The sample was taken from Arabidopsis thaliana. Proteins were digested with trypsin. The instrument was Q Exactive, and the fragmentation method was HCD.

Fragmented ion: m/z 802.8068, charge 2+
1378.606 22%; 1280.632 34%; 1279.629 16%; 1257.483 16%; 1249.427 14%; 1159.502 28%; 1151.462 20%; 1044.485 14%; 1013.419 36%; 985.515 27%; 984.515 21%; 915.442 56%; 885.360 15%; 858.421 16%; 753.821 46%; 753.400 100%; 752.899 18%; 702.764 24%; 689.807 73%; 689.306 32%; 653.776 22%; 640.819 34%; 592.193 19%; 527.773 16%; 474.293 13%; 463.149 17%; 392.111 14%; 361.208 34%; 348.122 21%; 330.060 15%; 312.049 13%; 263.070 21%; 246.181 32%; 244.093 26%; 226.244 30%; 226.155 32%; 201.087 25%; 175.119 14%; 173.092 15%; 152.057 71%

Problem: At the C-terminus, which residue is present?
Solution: Lysine, symbol K.

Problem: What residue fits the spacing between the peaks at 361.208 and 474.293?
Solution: The observed gap, 113.085, agrees with the residue mass of leucine or isoleucine (L/I), 113.084.

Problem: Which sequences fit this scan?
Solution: AEM[Oxidation]DEGAS[Phospho]DEIDVK - 99%

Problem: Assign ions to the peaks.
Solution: 173.092: a2; 201.087: b2; 246.181: y2; 263.070: M[Oxidation]D internal; 348.122: b3; 361.208: y3; 392.111: EM[Oxidation]D internal; 463.149: b4; 474.293: y4; 592.193: b5; 653.776: y12-98^2; 702.764: y12^2; 753.821: precursor-98^2; 858.421: y8-98; 885.360: y7; 915.442: y9-98; 1013.419: y9; 1044.485: y10-98; 1159.502: y11-98; 1257.483: y11

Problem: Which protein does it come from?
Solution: G-box-binding factor 4 (GBF4, P42777), residues 122 to 135; the same sequence is also encoded elsewhere (other genes: 3).

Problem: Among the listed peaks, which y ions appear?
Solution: y2, y3, y4, y7, y9, y11 and y12.

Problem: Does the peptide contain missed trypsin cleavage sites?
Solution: No, none.